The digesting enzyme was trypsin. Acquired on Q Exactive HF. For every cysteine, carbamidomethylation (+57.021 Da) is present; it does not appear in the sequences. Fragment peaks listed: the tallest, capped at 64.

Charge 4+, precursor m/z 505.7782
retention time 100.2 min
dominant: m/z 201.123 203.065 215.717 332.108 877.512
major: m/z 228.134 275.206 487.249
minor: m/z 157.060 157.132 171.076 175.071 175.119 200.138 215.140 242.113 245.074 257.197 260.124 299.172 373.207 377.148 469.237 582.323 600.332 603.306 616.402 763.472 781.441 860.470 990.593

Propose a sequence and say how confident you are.
STAINLVSDEINFDILKK, secure, 99%

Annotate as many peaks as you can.
b2-H2O 171.08, int(SD-CO) 175.07, int(IN-CO) 200.14, int(SD) 203.07, int(IN) 228.13, b3-H2O 242.11, int(DE) 245.07, y2-H2O 257.20, b3 260.12, y2 275.21, int(AIN) 299.17, int(SDE) 332.11, b4 373.21, int(NFD) 377.15, b5-H2O 469.24, b5 487.25, b6-H2O 582.32, b6 600.33, y5 616.40, y6 763.47, y7 877.51, y8 990.59

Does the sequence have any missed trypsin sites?
The count is 1, after K17.